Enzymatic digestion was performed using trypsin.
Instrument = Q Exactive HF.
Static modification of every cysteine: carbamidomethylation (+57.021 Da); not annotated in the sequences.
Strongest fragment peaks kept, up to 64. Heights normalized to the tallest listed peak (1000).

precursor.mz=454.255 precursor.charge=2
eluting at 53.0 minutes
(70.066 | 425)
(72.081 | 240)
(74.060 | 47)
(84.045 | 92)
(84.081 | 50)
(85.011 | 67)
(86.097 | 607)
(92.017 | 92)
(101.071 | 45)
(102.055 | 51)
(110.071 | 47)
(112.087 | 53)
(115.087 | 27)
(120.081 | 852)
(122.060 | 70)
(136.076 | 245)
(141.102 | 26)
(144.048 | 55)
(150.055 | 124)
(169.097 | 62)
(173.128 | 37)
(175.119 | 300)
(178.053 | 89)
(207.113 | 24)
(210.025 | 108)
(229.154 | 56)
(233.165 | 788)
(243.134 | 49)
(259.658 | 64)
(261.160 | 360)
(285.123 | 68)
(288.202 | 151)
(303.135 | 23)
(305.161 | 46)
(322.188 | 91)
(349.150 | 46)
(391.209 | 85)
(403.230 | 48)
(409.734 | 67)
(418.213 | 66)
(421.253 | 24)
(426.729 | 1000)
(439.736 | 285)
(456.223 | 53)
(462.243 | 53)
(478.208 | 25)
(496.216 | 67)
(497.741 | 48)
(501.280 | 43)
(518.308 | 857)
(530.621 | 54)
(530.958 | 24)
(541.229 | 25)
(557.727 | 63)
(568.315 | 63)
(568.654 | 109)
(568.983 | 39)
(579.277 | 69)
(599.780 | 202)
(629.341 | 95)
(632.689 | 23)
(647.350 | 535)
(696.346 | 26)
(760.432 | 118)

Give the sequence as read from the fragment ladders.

With m/z 454.255 and charge 2+, the precursor has a neutral mass of 906.495 Da.

y series, C-terminal end first, starting from the mass of water plus a proton (19.018):
y1 175.119: +156.101 = R
y2 322.188: +147.069 = F
y3 421.253: +99.065 = V
y4 518.308: +97.055 = P
y5 647.350: +129.042 = E
y6 760.432: +113.082 = L/I
MH+ minus the last y ion: 147.07 = F

Peptide: FLEPVFR | calculated mass: 906.496 Da. Note that the steps do not separate L from I.

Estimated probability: 0.99
Labelled peaks:
m/z 70.066: Imm-P
m/z 72.081: Imm-V
m/z 84.045: Imm-E-18
m/z 86.097: Imm-L/I
m/z 102.055: Imm-E
m/z 112.087: Imm-R-17
m/z 120.081: Imm-F
m/z 175.119: y1
m/z 233.165: a2
m/z 243.134: LE internal
m/z 259.658: y4(2+)
m/z 261.160: b2
m/z 305.161: y2-17
m/z 322.188: y2
m/z 421.253: y3
m/z 501.280: y4-17
m/z 518.308: y4
m/z 568.315: b5-18
m/z 629.341: y5-18
m/z 647.350: y5
m/z 760.432: y6